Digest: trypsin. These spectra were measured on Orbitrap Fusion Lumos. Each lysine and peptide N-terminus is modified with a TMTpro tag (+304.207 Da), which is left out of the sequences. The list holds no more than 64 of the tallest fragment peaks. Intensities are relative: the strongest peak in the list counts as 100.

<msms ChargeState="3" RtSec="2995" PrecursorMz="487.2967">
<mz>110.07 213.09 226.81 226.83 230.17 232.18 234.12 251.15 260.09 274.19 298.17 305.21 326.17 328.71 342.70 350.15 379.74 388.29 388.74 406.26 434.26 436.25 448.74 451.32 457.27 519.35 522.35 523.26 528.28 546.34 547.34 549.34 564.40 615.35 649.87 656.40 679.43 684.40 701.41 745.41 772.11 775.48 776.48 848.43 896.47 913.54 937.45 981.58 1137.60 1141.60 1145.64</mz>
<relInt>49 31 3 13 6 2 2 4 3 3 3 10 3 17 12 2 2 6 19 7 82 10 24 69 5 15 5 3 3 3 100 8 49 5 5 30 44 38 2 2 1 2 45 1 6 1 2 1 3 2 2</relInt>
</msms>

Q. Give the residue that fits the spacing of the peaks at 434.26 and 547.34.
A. It works out to 113.08, which fits leucine or isoleucine (L/I) (residue mass 113.08).

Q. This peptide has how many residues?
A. It has 7 residues.

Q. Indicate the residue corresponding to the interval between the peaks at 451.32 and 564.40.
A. The two peaks differ by 113.08; this matches leucine or isoleucine (L/I), residue mass 113.08.

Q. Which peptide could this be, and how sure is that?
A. ELHPDIK
Confidence in the match: 99%

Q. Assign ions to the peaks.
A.
451.32: y1
564.40: y2
679.43: y3
776.48: y4
388.74: y4^2
913.54: y5
457.27: y5^2
434.26: b1
547.34: b2
684.40: b3
342.70: b3^2
896.47: b5
448.74: b5^2
379.74: y4-18^2
406.26: a1
519.35: a2
656.40: a3
213.09: int. PD
251.15: int. LH
326.17: int. PDI
350.15: int. HPD
110.07: imm(H)
305.21: intact tag

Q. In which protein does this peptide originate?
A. Response regulator (chey, Q68VD5), residues 71 to 77.

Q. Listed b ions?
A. b1, b2, b3 and b5.

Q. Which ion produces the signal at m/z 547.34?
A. For m/z 547.34, the assignment is b2: the first 2 residues (EL), charge 1+.